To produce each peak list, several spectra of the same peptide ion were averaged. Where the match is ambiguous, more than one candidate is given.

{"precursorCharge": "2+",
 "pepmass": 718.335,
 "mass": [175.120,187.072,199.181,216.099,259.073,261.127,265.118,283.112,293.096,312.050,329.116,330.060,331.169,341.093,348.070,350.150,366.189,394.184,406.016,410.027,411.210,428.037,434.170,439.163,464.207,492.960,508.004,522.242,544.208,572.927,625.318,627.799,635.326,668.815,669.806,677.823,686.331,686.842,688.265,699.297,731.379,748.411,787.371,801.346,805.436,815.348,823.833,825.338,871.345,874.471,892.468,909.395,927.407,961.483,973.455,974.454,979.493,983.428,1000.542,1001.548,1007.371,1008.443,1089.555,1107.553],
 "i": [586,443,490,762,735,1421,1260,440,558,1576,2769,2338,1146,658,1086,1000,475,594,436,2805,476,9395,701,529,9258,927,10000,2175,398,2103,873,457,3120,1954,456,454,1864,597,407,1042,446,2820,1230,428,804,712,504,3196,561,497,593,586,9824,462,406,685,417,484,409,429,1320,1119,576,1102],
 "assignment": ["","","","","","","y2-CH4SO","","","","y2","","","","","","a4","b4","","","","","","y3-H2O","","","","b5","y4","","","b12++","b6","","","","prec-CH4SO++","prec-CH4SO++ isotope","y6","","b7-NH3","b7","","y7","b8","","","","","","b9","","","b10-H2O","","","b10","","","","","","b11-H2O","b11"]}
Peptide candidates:
1. AANHQIIGSSQM[+15.9949]Y (secure, 99%)
PTMs: oxidation on M12 | Chemical formula: C60H94N18O21S | Calculated monoisotopic mass: 1434.6562 Da | Share of listed intensity explained: 23% | Protein: UPF0339 protein YegP (yegP, P76402) | Protein's organism: Escherichia coli | Residues the ladder does not order: A1-H4

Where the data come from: Sample species: Escherichia coli. Fragmentation method: HCD.